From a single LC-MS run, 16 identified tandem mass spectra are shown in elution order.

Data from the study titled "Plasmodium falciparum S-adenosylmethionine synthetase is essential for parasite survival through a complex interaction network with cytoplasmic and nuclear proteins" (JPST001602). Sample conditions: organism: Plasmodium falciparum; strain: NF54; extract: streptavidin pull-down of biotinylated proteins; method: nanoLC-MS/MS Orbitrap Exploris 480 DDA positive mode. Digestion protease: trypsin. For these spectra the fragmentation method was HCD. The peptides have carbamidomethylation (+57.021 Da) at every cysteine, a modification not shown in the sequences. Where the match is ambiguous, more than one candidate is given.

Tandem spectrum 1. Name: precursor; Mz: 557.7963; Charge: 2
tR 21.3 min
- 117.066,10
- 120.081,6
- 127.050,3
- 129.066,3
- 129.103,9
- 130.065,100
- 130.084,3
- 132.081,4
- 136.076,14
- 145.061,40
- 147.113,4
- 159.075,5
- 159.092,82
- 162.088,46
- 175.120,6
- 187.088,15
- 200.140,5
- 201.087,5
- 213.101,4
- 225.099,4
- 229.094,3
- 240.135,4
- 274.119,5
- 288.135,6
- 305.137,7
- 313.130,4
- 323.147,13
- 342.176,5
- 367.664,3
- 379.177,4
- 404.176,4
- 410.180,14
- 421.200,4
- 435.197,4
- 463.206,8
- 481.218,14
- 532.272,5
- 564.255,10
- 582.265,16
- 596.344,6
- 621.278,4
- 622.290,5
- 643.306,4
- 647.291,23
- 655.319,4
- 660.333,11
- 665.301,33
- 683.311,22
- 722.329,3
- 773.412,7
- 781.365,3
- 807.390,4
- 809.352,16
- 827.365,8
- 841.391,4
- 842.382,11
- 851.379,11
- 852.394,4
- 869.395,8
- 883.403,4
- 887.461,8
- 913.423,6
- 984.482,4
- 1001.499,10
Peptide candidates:
1. INNIQELDR (0.90)
Formula: C46H79N15O17
Labelled peaks: {"175.120": "y1", "200.140": "a2", "342.176": "b3", "532.272": "y4", "643.306": "y5-NH3", "660.333": "y5", "773.412": "y6", "887.461": "y7", "984.482": "y8-NH3", "1001.499": "y8"}

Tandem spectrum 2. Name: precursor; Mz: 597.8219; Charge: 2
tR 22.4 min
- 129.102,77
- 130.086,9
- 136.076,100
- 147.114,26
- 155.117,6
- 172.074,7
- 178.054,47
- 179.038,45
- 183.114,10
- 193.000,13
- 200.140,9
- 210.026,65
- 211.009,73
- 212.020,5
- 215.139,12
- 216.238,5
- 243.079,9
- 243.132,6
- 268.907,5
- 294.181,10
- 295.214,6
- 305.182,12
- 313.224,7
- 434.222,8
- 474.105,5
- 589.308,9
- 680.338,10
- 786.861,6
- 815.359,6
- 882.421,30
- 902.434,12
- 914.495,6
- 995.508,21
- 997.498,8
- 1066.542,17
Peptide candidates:
1. KAISDVFEGTK (0.99)
Formula: C53H87N13O18
Labelled peaks: {"129.102": "y1-H2O", "130.086": "y1-NH3", "147.114": "y1", "183.114": "b2-NH3", "200.140": "b2", "295.214": "b3-H2O", "305.182": "y3", "313.224": "b3", "434.222": "y4", "589.308": "precursor-NH3(2+)", "882.421": "y8", "995.508": "y9", "1066.542": "y10"}

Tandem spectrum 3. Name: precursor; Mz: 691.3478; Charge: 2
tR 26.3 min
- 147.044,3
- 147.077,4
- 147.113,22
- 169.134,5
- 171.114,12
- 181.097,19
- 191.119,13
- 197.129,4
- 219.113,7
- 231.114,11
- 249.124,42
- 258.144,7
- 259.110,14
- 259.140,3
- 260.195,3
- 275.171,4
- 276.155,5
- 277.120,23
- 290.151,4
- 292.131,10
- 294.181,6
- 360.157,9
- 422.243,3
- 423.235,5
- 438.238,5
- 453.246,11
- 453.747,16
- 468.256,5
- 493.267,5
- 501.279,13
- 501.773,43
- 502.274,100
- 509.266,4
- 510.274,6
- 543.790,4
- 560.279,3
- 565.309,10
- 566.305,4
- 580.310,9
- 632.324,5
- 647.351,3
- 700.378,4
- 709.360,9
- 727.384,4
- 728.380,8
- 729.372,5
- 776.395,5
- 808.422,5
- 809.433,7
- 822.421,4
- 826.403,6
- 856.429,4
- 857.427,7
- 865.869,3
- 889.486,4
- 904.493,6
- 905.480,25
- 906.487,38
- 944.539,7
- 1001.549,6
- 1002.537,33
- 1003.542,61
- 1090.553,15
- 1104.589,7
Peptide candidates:
1. YQSNIENCILK (0.98)
Formula: C59H96N16O20S
Labelled peaks: {"147.113": "y1", "260.195": "y2", "292.131": "b2", "493.267": "y8-H2O(2+)", "502.274": "y8(2+)", "647.351": "y5", "776.395": "y6", "889.486": "y7", "1003.542": "y8", "1090.553": "y9"}
Looks chimeric with: EFTPPVQAAYQK (2+, m/z 689.86): y2 275.171, b2 277.120, y3 438.238, y5 580.310, y8 904.493, y9 1001.549

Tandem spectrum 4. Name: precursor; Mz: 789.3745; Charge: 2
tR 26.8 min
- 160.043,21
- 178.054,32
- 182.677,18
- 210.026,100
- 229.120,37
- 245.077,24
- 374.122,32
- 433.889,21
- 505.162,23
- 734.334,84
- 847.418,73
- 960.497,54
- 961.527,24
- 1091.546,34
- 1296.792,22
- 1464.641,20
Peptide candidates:
1. LDEEMLLSENQEK (0.99)
Formula: C65H108N16O27S
Labelled peaks: {"229.120": "b2", "245.077": "int. DE", "374.122": "int. DEE", "505.162": "int. DEEM", "734.334": "y6", "847.418": "y7", "960.497": "y8", "1091.546": "y9", "1464.641": "y12"}

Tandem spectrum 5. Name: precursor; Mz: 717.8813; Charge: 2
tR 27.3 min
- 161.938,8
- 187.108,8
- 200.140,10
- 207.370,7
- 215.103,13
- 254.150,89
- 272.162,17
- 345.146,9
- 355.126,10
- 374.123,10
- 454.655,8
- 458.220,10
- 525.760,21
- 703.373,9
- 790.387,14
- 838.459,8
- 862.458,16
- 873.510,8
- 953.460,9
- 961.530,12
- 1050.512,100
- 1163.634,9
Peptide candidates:
1. GTIIPYSAEVEQK (0.90)
Formula: C64H103N15O22
Labelled peaks: {"254.150": "b3-H2O", "272.162": "b3", "525.760": "y9(2+)", "703.373": "y6", "790.387": "y7", "953.460": "y8", "1050.512": "y9"}

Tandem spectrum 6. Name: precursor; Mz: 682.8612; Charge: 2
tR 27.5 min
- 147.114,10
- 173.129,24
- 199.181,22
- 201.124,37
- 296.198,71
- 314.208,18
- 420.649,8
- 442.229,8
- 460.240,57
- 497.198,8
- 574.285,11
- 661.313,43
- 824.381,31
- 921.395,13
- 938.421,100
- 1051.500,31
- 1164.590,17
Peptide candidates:
1. LSLINYSNPSEK (0.99)
Formula: C60H97N15O21
Labelled peaks: {"147.114": "y1", "173.129": "a2", "201.124": "b2", "296.198": "b3-H2O", "314.208": "b3", "442.229": "y4-H2O", "460.240": "y4", "574.285": "y5", "661.313": "y6", "824.381": "y7", "921.395": "y8-NH3", "938.421": "y8", "1051.500": "y9", "1164.590": "y10"}

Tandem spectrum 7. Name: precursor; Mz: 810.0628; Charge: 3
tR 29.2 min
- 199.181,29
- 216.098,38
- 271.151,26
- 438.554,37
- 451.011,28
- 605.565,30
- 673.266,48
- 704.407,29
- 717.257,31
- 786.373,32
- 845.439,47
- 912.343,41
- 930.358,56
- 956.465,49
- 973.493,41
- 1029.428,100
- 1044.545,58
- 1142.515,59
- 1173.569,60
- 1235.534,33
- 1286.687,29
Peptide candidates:
1. EQYHDQEVLLEAQNNDEILK (0.90)
Formula: C104H162N28O39
Labelled peaks: {"673.266": "b5", "845.439": "y7", "912.343": "b7-H2O", "930.358": "b7", "956.465": "y8-NH3", "973.493": "y8", "1029.428": "b8", "1044.545": "y9", "1142.515": "b9", "1173.569": "y10"}

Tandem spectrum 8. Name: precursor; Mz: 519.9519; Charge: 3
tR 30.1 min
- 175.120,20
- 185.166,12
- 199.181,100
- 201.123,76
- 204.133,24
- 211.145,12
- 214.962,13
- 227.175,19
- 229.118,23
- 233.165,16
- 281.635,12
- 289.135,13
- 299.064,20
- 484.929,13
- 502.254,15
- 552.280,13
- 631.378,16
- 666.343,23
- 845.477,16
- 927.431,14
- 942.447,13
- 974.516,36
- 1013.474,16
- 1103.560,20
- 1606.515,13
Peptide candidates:
1. ILDLEEDVLNKEK (0.90)
Formula: C68H116N16O25
Labelled peaks: {"199.181": "a2", "201.123": "int. LD-CO", "227.175": "b2", "229.118": "int. LD", "552.280": "y9(2+)", "631.378": "y5", "666.343": "y11(2+)", "845.477": "y7", "974.516": "y8", "1103.560": "y9"}

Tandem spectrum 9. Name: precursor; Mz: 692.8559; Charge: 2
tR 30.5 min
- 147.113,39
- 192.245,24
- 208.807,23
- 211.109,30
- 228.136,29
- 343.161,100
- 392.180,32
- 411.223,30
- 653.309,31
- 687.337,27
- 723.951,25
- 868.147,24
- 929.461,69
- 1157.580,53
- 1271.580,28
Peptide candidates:
1. INDIYLYVDEK (0.99)
Formula: C64H97N13O21
Labelled peaks: {"147.113": "y1", "211.109": "b2-NH3", "228.136": "b2", "343.161": "b3", "392.180": "int. DIY", "653.309": "y5", "929.461": "y7", "1157.580": "y9"}

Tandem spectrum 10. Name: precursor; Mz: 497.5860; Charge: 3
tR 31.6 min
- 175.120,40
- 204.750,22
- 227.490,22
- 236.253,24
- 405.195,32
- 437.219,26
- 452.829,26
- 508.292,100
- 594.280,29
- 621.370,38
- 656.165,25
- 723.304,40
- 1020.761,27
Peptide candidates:
1. HGELGDNFLYGIR (0.90)
Formula: C67H99N19O20
Labelled peaks: {"175.120": "y1", "437.219": "b4", "508.292": "y4", "621.370": "y5", "723.304": "b7"}

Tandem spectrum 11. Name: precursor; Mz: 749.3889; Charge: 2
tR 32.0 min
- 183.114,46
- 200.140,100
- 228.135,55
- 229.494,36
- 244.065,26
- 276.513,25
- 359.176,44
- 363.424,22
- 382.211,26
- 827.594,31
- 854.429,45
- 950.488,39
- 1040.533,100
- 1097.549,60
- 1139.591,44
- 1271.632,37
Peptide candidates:
1. NLMVSVTSDYGALK (0.90)
Formula: C65H108N16O22S
Labelled peaks: {"200.140": "a2", "228.135": "b2", "359.176": "b3", "854.429": "y8", "1040.533": "y10", "1139.591": "y11"}

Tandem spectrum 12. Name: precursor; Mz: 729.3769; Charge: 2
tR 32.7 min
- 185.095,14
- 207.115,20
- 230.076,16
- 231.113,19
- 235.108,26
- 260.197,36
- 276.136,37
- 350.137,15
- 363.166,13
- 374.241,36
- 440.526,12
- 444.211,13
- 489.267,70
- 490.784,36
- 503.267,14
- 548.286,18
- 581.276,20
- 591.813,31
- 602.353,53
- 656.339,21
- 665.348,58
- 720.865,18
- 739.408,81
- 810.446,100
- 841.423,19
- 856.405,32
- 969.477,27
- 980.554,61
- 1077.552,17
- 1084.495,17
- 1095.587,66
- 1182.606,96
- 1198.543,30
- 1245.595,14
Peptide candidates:
1. DIDPNSITIDNLK (0.90)
Formula: C62H104N16O24
Labelled peaks: {"260.197": "y2", "374.241": "y3", "444.211": "int. TIDN", "489.267": "y4", "602.353": "y5", "720.865": "precursor-NH3(2+)", "856.405": "b8", "969.477": "b9", "1084.495": "b10", "1198.543": "b11"}

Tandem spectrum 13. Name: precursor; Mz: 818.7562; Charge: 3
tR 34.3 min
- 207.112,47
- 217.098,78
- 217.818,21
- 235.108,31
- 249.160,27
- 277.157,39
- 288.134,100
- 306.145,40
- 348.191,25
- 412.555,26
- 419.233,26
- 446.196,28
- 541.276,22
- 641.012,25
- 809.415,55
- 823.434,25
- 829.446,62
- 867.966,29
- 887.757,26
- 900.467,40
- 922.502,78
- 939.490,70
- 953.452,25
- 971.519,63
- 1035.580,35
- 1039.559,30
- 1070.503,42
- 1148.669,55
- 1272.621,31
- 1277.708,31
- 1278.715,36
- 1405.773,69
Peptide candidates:
1. FSAASIGSAQEGAELLLQENYKK (0.90)
Formula: C108H172N28O37
Labelled peaks: {"207.112": "a2", "217.098": "b2-H2O", "235.108": "b2", "288.134": "b3-H2O", "306.145": "b3", "809.415": "y6", "823.434": "y14-NH3(2+)", "922.502": "y7", "939.490": "y17(2+)", "1035.580": "y8", "1039.559": "y19(2+)", "1148.669": "y9", "1277.708": "y10", "1278.715": "y10 iso1", "1405.773": "y12"}

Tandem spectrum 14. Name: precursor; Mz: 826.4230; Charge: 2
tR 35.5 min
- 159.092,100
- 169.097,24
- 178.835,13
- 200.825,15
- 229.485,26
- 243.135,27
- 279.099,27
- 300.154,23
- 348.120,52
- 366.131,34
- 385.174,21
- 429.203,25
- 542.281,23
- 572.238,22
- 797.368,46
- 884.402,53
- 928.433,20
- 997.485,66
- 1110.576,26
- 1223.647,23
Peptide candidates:
1. GELELIISPYTDSSK (0.90)
Formula: C73H118N16O27
Labelled peaks: {"243.135": "int. EL", "300.154": "b3", "429.203": "b4", "542.281": "b5", "797.368": "y7", "884.402": "y8", "997.485": "y9", "1110.576": "y10", "1223.647": "y11"}

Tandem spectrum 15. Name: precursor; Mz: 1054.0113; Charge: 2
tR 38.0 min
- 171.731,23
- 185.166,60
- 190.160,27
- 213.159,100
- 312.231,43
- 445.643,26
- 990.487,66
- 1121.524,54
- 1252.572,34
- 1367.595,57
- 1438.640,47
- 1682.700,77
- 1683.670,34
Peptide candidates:
1. LVVLDEADMMTEDAQSALR (0.90)
Formula: C87H147N23O33S2
Labelled peaks: {"185.166": "a2", "213.159": "b2", "312.231": "b3", "990.487": "y9", "1121.524": "y10", "1252.572": "y11", "1367.595": "y12", "1438.640": "y13", "1682.700": "y15"}

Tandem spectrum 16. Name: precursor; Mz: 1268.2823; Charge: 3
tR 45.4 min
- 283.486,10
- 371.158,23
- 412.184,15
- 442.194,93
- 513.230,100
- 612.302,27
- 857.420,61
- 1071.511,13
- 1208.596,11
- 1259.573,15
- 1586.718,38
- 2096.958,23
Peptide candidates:
1. (+42.01)-AEQAAVQPESVPTVGTVPQADVPTEGMDVPFGFFDK (0.90)
Formula: C170H256N40O57S
Labelled peaks: {"371.158": "b3", "412.184": "int. PQAD", "442.194": "b4", "513.230": "b5", "612.302": "b6", "857.420": "y7", "1071.511": "y9", "1259.573": "y11", "1586.718": "y14", "2096.958": "y19"}